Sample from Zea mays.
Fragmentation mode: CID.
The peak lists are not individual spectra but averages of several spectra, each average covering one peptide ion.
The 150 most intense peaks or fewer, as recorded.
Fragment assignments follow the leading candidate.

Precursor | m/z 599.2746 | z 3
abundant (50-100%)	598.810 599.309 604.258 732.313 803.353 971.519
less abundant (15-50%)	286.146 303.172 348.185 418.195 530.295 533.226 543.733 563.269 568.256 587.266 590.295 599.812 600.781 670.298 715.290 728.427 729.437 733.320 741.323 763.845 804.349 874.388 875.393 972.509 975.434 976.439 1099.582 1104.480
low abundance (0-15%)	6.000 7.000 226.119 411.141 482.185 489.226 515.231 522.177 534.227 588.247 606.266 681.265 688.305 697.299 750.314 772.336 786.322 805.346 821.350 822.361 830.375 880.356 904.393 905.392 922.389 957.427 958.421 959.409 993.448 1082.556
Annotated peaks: 303.172 (y2), 418.195 (y3), 533.226 (y4), 604.258 (y5), 732.313 (y6), 803.353 (y7), 874.388 (y8), 975.434 (y9), 1104.480 (y10), 348.185 (b3), 821.350 (b7), 922.389 (b8), 993.448 (b9), 286.146 (y2-NH3), 715.290 (y6-NH3), 786.322 (y7-NH3), 957.427 (y9-H2O), 958.421 (y9-NH3), 543.733 (y10-H2O^2), 772.336 (y14-H2O^2), 904.393 (b8-H2O), 534.227 (y4 13C), 733.320 (y6 13C), 804.349 (y7 13C), 805.346 (y7 13C2), 875.393 (y8 13C), 905.392 (b8-H2O 13C), 959.409 (y9-NH3 13C), 976.439 (y9 13C)
Rank 1: AYLESQETAAQADDQR
Estimated probability: 99%
PTMs: none
Molecular formula: C73H114N22O31
Monoisotopic mass: 1794.8020 Da